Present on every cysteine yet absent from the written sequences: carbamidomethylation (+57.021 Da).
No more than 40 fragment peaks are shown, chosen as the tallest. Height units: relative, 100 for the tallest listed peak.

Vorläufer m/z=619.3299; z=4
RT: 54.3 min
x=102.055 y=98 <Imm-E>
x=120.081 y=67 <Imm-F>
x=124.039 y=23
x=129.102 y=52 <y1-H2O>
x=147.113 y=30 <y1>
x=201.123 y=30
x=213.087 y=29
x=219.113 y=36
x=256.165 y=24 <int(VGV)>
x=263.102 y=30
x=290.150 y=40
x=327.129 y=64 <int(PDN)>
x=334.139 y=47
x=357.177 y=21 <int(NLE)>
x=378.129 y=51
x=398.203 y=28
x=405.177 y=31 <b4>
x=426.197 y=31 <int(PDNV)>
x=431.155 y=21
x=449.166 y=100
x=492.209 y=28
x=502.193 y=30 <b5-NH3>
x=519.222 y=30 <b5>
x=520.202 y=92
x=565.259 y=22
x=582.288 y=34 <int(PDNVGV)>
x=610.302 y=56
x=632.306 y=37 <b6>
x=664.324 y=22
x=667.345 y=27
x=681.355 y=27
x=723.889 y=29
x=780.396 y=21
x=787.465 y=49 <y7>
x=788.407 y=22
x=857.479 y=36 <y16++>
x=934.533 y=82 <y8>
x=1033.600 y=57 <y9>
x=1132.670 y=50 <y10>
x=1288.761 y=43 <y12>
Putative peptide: GM[+15.9949]SLNLEPDNVGVVVFGNDKLIK
Chance of being right: 90%
Could also be: n/a
Modifications: oxidation on M2
Precursor mass error: +0.7 ppm
Share of listed intensity explained: 53%
Backbone bonds with an ion: 10 of 22
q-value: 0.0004
Source protein: ATP synthase F(1) complex subunit alpha, mitochondrial (ATP5F1A, P25705)
Location: 104-126
Neutral mass: 2473.290 Da

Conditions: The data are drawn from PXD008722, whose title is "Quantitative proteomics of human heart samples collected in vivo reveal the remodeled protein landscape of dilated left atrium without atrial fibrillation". Material from Homo sapiens was analysed. Conditions of this sample: material: right atrium biopsy; clinical group: mitral valve regurgitation; fraction: 3. The digesting enzyme was trypsin. Recorded with HCD fragmentation (instrument: Q Exactive).